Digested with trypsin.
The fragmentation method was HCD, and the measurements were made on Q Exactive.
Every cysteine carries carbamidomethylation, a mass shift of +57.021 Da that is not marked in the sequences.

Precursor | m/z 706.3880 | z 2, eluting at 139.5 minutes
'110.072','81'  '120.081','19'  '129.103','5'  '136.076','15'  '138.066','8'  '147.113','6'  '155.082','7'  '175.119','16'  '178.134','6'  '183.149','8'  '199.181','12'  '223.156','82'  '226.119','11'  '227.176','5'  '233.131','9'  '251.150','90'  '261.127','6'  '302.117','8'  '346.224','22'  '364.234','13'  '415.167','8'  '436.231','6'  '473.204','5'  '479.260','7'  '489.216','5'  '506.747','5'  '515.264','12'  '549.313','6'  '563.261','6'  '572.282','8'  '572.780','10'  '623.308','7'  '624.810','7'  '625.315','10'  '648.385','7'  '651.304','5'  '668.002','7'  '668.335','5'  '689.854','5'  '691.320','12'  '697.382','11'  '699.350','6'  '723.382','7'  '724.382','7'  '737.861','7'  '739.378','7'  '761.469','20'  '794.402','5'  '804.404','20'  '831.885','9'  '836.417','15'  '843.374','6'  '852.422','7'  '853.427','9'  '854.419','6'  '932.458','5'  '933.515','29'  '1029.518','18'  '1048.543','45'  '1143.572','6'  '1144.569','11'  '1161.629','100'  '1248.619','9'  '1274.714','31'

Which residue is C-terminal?
Arginine (R)

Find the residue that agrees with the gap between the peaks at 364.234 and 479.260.
The two peaks differ by 115.026; this matches aspartate (D), residue mass 115.027.

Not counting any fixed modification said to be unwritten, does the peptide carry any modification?
Nope.

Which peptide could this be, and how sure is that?
HLIDGDIVLFNR
Probability: 99%
Could also be: none

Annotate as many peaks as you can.
110.07 imm. H, 120.08 imm. F, 175.12 y1, 199.18 internal-LI-CO, 223.16 a2, 227.18 internal-LI, 251.15 b2, 346.22 b3-H2O, 364.23 b3, 436.23 y3, 479.26 b4, 549.31 y4, 648.39 y5, 651.30 b6, 697.38 p-H2O²⁺, 761.47 y6, 933.52 y8, 1048.54 y9, 1161.63 y10, 1274.71 y11

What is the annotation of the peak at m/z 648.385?
That peak, m/z 648.385, is y5: the last 5 residues (VLFNR), charge 1+.

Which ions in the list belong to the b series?
b2, b3, b4 and b6.

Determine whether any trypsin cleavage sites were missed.
Zero missed sites.